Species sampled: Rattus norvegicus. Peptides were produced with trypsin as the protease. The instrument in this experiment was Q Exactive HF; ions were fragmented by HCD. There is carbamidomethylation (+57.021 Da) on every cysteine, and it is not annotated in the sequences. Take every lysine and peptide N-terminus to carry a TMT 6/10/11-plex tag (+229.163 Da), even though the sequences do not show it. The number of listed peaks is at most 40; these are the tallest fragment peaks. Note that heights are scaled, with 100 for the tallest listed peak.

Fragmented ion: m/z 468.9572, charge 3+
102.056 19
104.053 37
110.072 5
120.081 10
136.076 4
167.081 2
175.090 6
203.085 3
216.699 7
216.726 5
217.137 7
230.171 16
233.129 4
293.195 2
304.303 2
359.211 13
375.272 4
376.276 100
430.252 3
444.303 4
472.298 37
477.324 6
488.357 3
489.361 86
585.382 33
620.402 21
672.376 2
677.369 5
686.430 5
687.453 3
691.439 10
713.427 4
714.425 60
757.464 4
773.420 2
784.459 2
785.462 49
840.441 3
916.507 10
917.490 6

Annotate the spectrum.
y1 376.276, y2 489.361, y3 620.402, y4 691.439, b1 359.211, b2 472.298, b3 585.382, b4 714.425, b5 785.462, b6 916.507, a2 444.303, a4 686.430, a5 757.464, internal AM-CO 175.090, internal AM 203.085, imm(E) 102.056, imm(M) 104.053, tag ion 230.171

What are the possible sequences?
EIIEAMLK (very strong, 99%)

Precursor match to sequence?
By calculation the m/z is 468.9561, which means an error of +2.4 ppm.

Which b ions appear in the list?
b1, b2, b3, b4, b5 and b6.